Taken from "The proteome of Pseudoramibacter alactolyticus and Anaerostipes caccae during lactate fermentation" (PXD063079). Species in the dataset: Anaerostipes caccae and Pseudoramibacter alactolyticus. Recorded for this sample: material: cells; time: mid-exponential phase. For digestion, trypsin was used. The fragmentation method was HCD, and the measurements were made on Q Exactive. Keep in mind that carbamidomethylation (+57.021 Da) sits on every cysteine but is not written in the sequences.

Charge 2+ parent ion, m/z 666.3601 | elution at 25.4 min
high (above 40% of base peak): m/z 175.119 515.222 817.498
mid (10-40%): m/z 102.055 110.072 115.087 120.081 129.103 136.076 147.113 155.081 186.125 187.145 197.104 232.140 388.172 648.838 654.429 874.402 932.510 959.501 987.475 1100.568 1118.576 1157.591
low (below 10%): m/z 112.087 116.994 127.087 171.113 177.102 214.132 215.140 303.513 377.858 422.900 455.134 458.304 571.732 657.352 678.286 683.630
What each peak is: 817.498 is y7 | 515.222 is b5 | 175.119 is y1 | 654.429 is y6 | 874.402 is b8 | 1118.576 is y10 | 987.475 is b9 | 197.104 is b2-NH3 | 136.076 is immonium Y | 932.510 is y8 | 232.140 is y2 | 1157.591 is b11 | 388.172 is b7^2 | 1100.568 is b10 | 102.055 is immonium E | 458.304 is y4 | 657.352 is p-H2O^2 | 214.132 is b2 | 678.286 is b6 | 171.113 is internal-IG | 112.087 is immonium R-NH3
Rank 1: GRGEDYPVIIGR (firm, 99%)
PTMs: none | Formula: C58H94N18O18 | Precursor mass error: +4.7 ppm | Backbone bonds with an ion: 9 of 11 | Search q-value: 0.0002 | Taxon: Anaerostipes caccae | Residues the ladder does not order: G1-R2, G3-E4